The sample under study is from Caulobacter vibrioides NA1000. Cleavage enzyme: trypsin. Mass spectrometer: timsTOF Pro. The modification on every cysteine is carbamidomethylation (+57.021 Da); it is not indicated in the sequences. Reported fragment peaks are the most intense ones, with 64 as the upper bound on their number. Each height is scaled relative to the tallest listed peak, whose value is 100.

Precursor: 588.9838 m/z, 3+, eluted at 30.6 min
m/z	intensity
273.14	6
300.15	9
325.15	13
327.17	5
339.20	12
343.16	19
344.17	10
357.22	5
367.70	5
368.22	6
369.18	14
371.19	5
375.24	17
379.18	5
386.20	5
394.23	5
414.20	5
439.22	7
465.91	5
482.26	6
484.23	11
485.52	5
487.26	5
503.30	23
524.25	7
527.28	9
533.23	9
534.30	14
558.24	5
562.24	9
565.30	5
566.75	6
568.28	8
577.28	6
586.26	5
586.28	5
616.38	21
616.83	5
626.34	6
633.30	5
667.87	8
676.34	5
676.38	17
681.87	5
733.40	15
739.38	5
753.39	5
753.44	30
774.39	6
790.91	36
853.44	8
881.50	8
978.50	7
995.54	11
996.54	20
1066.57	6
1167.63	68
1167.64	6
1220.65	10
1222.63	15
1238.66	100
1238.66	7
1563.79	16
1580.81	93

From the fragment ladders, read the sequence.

A precursor at m/z 588.9838 with charge 3+ means a neutral mass of 1763.930 Da.

y series | from C-terminus | start H2O + H+ (19.018):
y(n) 375.24: +356.22 = a gap, left open
y(n) 503.30: +128.06 = Q
y(n) 616.38: +113.08 = L/I
y(n) 753.44: +137.06 = H
y(n) 881.50: +128.06 = Q
y(n) 995.54: +114.04 = N
y(n) 1066.57: +71.03 = A
y(n) 1167.63: +101.06 = T
y(n) 1238.66: +71.03 = A
y(n) 1580.81: +342.15 = a gap, left open
Last y -> MH+ (whole peptide): 184.13 = perhaps A + L/I (order unknown)

b series, N-terminal residue first, counted from a proton (1.007):
b(n) 300.15: +299.14 = a gap, left open
b(n) 414.20: +114.05 = N
b(n) 527.28: +113.08 = L/I

b 300.15 plus y 1580.81 differs from the neutral mass plus two protons by 115.02 = D

The steps fix [184.13]DNLATANQHLQ[356.22], where a mass stands for residues that they leave open. Read L as L or I.

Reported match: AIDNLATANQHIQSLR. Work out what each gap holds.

184.13: AI, 184.121 by calculation
356.22: SLR, 356.217 by calculation
The peptide's calculated mass is 1763.928 Da.

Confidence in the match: 99%
Ions assigned: 375.24 y(3); 503.30 y(4); 616.38 y(5); 753.44 y(6); 881.50 y(7); 995.54 y(8); 1066.57 y(9); 1167.63 y(10); 1238.66 y(11); 676.38 y(12)^2; 733.40 y(13)^2; 1580.81 y(14); 790.91 y(14)^2; 565.30 y(15)^3; 300.15 b(3); 414.20 b(4); 527.28 b(5); 739.38 b(14)^2; 368.22 y(6)-H2O^2; 978.50 y(8)-NH3; 1220.65 y(11)-H2O; 667.87 y(12)-NH3^2; 1563.79 y(14)-NH3; 386.20 a(4); 343.16 int IDN